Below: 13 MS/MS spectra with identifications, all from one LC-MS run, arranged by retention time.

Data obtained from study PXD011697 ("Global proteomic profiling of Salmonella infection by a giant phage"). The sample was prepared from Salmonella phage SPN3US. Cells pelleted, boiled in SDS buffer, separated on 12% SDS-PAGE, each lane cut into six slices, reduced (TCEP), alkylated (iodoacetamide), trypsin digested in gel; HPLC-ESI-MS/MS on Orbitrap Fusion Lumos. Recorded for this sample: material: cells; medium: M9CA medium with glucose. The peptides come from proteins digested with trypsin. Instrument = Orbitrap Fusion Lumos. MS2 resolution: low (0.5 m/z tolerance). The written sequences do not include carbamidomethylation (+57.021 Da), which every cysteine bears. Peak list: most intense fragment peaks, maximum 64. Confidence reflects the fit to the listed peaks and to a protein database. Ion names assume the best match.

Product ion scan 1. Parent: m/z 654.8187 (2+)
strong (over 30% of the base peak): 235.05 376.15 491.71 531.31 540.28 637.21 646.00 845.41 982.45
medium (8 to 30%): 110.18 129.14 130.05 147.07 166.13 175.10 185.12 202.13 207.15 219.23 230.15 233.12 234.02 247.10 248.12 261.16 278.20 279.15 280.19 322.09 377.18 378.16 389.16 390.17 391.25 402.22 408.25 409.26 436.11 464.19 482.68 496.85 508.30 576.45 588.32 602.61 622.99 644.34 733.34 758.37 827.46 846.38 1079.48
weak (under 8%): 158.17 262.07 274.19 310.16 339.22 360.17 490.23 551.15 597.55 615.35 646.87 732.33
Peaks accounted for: y1 (175.10), y2 (274.19), y3 (402.22), y4 (531.31), y5 (644.34), y6 (758.37), y7 (845.41), y8 (982.45), y8²⁺ (491.71), y9 (1079.48), y9²⁺ (540.28), y10²⁺ (597.55), b2 (230.15), b4 (464.19), b5 (551.15), y1-NH3 (158.17), y7-H2O (827.46), b3-NH3 (310.16), a2 (202.13), a4 (436.11), precursor-H2O²⁺ (646.00), H immonium (110.18), y7 M+1 (846.38)
Putative peptide: DNPHSNLEQVR
Match probability: 0.99
Other candidates: n/a
Residues the ladder does not order: none

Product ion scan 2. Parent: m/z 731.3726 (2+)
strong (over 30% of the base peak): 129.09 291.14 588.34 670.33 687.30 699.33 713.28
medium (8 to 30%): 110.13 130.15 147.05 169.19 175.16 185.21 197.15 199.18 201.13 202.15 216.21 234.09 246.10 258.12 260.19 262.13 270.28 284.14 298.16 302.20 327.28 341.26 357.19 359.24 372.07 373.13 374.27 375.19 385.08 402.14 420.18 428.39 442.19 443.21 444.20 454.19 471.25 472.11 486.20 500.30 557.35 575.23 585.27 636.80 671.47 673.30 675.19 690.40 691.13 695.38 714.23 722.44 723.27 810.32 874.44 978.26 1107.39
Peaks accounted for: y1 (147.05), y2 (234.09), y3 (291.14), y4 (420.18), y6 (588.34), y7 (675.19), y12²⁺ (636.80), b7 (874.44), y1-H2O (129.09), y4-H2O (402.14), b3-NH3 (442.19), precursor-H2O²⁺ (722.44)
Putative peptide: [Acetyl]-M[Oxidation]RLNTLSPAEGSK
Match probability: 0.99
Other candidates: n/a
Residues the ladder does not order: R2-L6, P8-A9

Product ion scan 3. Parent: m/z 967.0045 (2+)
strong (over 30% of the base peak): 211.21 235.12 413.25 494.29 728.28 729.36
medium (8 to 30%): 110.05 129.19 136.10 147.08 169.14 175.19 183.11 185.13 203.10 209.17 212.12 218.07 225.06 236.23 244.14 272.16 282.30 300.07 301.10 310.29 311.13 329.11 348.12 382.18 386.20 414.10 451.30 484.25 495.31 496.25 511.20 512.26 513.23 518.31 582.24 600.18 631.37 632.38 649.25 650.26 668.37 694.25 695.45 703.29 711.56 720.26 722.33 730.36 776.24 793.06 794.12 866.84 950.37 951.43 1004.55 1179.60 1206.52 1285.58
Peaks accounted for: y1 (147.08), y2 (218.07), y4 (494.29), y6 (728.28), b2 (203.10), b3 (300.07), b4 (413.25), b6 (649.25), b7 (720.26), y3-H2O (329.11), b2-H2O (185.13), b12-NH3 (1285.58), a2 (175.19), a3 (272.16), a5 (484.25), y5 or b6-H2O (631.37), H immonium (110.05)
Putative peptide: MAPLVHALEKDPHFEAK
Match probability: 0.99
Other candidates: n/a
Residues the ladder does not order: M1-A2, V5-H6, L8-D11, P12-H13, F14-E15

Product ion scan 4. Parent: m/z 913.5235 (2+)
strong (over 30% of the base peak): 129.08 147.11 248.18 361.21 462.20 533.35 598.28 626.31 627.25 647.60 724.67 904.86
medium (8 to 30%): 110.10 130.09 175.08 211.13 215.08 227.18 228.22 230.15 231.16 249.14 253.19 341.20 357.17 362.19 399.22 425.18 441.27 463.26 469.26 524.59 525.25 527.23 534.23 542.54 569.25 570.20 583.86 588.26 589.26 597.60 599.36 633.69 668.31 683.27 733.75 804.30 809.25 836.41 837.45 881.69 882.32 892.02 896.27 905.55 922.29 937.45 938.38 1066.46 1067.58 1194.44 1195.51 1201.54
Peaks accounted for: y1 (147.11), y2 (248.18), y3 (361.21), y4 (462.20), y5 (533.35), b3 (399.22), b4 (527.23), b5 (626.31), b7 (836.41), b8 (937.45), b8²⁺ (469.26), b9 (1066.46), b11²⁺ (647.60), y1-H2O (129.08), y2-H2O (230.15), b2-NH3 (253.19), b10²⁺ or a5 (598.28), precursor-H2O²⁺ (904.86), y4 M+1 (463.26), b5 M+1 (627.25)
Putative peptide: IREQVPLTEQVATLTK
Match probability: 0.99
Other candidates: n/a
Organism: Salmonella phage | Residues the ladder does not order: I1-E3, P6-L7, Q10-V11

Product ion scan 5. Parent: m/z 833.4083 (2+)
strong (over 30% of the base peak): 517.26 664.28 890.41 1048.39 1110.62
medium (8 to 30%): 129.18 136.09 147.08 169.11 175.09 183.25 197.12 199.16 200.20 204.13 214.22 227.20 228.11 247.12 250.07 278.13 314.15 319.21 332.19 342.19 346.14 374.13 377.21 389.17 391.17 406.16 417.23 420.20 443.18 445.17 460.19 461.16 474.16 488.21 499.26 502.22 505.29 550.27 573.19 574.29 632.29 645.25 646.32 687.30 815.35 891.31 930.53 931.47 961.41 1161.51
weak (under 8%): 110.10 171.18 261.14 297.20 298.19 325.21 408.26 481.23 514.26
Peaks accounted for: y1 (147.08), y2 (204.13), y3 (319.21), y4 (420.20), y5 (517.26), y6 (664.28), y8 (890.41), y9 (961.41), y9²⁺ (481.23), y10 (1048.39), y11 (1161.51), b3 (228.11), b4 (342.19), b5 (505.29), y5-H2O (499.26), b4-NH3 (325.21), b5-NH3 (488.21), b7-H2O (687.30), a4 (314.15), b2 or y1-H2O (129.18), Y immonium (136.09), y8 M+1 (891.31)
Putative peptide: GAVNYLSAPEFPTDGK
Match probability: 0.99
Other candidates: n/a
Residues the ladder does not order: G1-V3, P9-E10

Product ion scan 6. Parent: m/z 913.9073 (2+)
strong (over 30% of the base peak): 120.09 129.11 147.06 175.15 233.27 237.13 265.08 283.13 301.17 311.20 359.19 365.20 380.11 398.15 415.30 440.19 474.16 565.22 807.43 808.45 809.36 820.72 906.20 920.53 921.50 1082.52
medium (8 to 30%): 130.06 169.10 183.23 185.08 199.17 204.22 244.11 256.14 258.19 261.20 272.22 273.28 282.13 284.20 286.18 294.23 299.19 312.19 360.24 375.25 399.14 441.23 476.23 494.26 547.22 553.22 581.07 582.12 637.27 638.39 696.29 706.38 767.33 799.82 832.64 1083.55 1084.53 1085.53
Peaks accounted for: y1 (175.15), y3 (375.25), y4 (476.23), y5 (547.22), y7 (807.43), y8 (920.53), b5 (581.07), b2-H2O (199.17), b3-H2O (359.19), a5 (553.22)
Putative peptide: TDCGM[Oxidation]YYLPYATSLR
Match probability: 0.90
Other candidates: n/a
Residues the ladder does not order: T1-M5, P9-Y10, S13-L14

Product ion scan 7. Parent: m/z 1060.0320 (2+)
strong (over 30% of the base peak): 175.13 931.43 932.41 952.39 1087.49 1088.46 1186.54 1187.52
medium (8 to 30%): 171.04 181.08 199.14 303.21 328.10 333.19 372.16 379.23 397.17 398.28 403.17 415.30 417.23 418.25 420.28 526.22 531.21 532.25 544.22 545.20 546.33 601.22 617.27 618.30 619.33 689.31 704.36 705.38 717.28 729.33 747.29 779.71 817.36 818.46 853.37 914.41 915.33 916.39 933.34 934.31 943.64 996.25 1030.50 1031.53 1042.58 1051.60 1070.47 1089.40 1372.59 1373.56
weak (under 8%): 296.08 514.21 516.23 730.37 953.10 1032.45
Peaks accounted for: y1 (175.13), y2 (303.21), y3 (417.23), y4 (546.33), y5 (617.27), y6 (704.36), y7 (817.36), y8 (931.43), y9 (1030.50), y9²⁺ (516.23), y10 (1087.49), y11 (1186.54), y12 (1372.59), y17²⁺ (952.39), b7 (747.29), b8 (933.34), b9 (1032.45), y8-NH3 (914.41), y10-NH3 (1070.47), b3-H2O (296.08), b4-H2O (397.17), b5-H2O (544.22), b6-H2O (601.22), b7-H2O (729.33), b8-H2O (915.33), b4-H2O M+1 (398.28), y3 M+1 (418.25), b5-H2O M+1 (545.20), y6 M+1 (705.38), y7 M+1 (818.46), y9 M+1 (1031.53)
Putative peptide: ESPTFGQWVGVNLSAENKR
Match probability: 0.99
Other candidates: n/a
Residues the ladder does not order: E1-S2, P3-Q7

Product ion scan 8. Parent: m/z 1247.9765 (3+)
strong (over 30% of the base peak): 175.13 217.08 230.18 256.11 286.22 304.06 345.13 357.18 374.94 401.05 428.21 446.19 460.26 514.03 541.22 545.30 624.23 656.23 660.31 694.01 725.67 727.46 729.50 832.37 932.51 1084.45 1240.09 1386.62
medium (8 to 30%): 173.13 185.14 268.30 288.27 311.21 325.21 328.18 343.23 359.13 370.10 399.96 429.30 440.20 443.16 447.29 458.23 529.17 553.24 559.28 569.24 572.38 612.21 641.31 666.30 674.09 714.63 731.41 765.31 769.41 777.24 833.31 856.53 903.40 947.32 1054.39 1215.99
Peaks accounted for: y4 (545.30), y6 (731.41), y7 (832.37), y13 (1386.62), y13²⁺ (694.01), y14²⁺ (729.50), y27³⁺ (947.32), b2 (217.08), b3 (304.06), b5 (446.19), b6 (559.28), b9 (903.40), b13²⁺ (666.30), b6-H2O (541.22), y5 or b7 (660.31), b5 M+1 (447.29), y7 M+1 (833.31)
Putative peptide: TDSAALTNEDTIVVTAAQQNLQAPGVSTITADEIRK
Match probability: 0.90
Other candidates: n/a
Residues the ladder does not order: T1-D2, T7-E9, D10-V13, V14-Q22, P24-I29, A31-D32, E33-K36

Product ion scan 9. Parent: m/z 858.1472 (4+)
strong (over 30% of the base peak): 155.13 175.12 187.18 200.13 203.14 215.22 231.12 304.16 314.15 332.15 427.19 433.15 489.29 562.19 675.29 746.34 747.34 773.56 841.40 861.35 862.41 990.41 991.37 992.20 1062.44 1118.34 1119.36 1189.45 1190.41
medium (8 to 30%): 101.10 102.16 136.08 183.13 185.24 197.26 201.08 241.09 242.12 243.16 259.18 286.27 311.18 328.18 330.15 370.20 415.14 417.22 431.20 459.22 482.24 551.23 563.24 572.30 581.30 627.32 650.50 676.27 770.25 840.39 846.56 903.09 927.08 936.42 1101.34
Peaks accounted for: y1 (175.12), y2 (304.16), y3 (433.15), y4 (562.19), y5 (675.29), y6 (746.34), y7 (861.35), y7²⁺ (431.20), y8 (990.41), y9 (1118.34), y10 (1189.45), b2 (231.12), b3 (332.15), y3-H2O (415.14), y9-NH3 (1101.34), b3-H2O (314.15), b4-H2O (427.19), b6-H2O (627.32), b17-H2O²⁺ (927.08), a2 (203.14), a4 (417.22), a9 or b17²⁺ (936.42), y4 M+1 (563.24), y5 M+1 (676.27), y7 M+1 (862.41), y8 M+1 (991.37), y9 M+1 (1119.36), y10 M+1 (1190.41)
Putative peptide: VMTLAESMTEHPELTAEEIQAQEDAIEEER
Match probability: 0.90
Other candidates: n/a
Organism: Salmonella phage | Residues the ladder does not order: V1-M2, L4-Q20

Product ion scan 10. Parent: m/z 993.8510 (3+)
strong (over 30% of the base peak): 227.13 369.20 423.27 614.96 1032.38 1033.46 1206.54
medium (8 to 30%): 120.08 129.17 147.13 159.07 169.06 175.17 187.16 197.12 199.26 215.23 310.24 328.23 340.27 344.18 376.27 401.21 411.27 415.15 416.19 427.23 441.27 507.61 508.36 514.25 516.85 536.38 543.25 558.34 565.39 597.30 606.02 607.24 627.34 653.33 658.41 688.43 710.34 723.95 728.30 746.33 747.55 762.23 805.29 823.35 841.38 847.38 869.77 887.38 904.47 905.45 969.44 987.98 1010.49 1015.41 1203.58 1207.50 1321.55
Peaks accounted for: y1 (175.17), y3 (369.20), y6 (746.33), y7 (847.38), y8 (1010.49), y10 (1206.54), y11 (1321.55), b7 (805.29), b8 (904.47), b9 (1032.38), b9²⁺ (516.85), b11²⁺ (614.96), b12²⁺ (688.43), b13²⁺ (723.95), y6-H2O (728.30), b9-NH3 (1015.41), b10²⁺ or y5-H2O (565.39), b16²⁺ or b8-NH3 (887.38), precursor-H2O³⁺ (987.98), F immonium (120.08), b8 M+1 (905.45), y10 M+1 (1207.50)
Putative peptide: QAFHSSFVQPVFAVLDPVYTYTLPPR
Match probability: 0.99
Other candidates: n/a
Residues the ladder does not order: Q1-F7, P10-V11, V14-L15, P17-V18, Y21-L23

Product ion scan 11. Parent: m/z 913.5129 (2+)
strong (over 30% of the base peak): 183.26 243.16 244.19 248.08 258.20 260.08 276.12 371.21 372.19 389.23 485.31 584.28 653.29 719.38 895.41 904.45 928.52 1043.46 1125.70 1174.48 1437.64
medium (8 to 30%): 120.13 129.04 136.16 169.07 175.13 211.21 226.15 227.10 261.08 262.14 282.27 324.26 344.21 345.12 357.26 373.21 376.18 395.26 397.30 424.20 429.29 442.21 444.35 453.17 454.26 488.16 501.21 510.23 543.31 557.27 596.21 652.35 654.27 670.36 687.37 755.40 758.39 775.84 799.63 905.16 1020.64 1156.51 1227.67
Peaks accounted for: y1 (175.13), y3 (345.12), y4 (444.35), y6 (687.37), y7 (758.39), y9 (928.52), y10 (1043.46), y11 (1156.51), y12 (1227.67), y14 (1437.64), y14²⁺ (719.38), y15²⁺ (775.84), b2 (276.12), b3 (389.23), b6 (670.36), b2-H2O (258.20), b3-H2O (371.21), b6-H2O (652.35), b6-NH3 (653.29), a2 (248.08), a7 (755.40), precursor-H2O²⁺ (904.45), F immonium (120.13)
Putative peptide: QFIPLAIDGLAQDVLGR
Match probability: 0.99
Other candidates: n/a
Residues the ladder does not order: Q1-F2, P4-L5, G9-L10, Q12-D13, L15-G16

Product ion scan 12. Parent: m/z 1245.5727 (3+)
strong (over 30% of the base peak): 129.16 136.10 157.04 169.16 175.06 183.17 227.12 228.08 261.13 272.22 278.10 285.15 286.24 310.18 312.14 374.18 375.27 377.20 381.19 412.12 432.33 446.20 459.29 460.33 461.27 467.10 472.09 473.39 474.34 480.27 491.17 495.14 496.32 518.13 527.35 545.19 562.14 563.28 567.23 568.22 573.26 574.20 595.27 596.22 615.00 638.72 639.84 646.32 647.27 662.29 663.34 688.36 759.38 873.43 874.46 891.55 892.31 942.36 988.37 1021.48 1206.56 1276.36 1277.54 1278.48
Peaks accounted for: y1 (175.06), y2 (272.22), y4 (460.33), y5 (646.32), y6 (759.38), y7 (874.46), y8 (1021.48), y11 (1276.36), b5 (491.17), y1-H2O (157.04), Y immonium (136.10)
Putative peptide: GGVNYVFDNGISPYFSYSQSFEPSAFDLWSTPR
Match probability: 0.90
Other candidates: n/a
Residues the ladder does not order: G1-Y5, V6-E22, P23-A25, S30-T31

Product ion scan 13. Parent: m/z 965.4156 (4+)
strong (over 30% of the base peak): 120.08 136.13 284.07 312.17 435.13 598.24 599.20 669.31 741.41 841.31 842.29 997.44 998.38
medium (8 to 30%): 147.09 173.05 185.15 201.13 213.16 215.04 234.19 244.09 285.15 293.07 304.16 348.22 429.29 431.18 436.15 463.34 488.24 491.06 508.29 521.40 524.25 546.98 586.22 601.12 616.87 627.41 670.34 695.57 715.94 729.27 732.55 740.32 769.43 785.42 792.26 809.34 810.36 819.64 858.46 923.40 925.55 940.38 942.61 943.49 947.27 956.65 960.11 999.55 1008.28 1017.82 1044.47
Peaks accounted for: y1 (147.09), y2 (234.19), y3 (348.22), y4 (435.13), y5 (598.24), y6 (669.31), y7 (740.32), y8 (841.31), y9 (940.38), y10 (997.44), b7 (809.34), b8 (923.40), b14²⁺ (741.41), b7-NH3 (792.26), a2 (215.04), F immonium (120.08), Y immonium (136.13)
Putative peptide: NQDNHSINSQNGDGVGYTMAYEFDGFGVTAAYSNSK
Match probability: 0.90
Other candidates: n/a
Residues the ladder does not order: N1-I7, S9-G14, V15-F26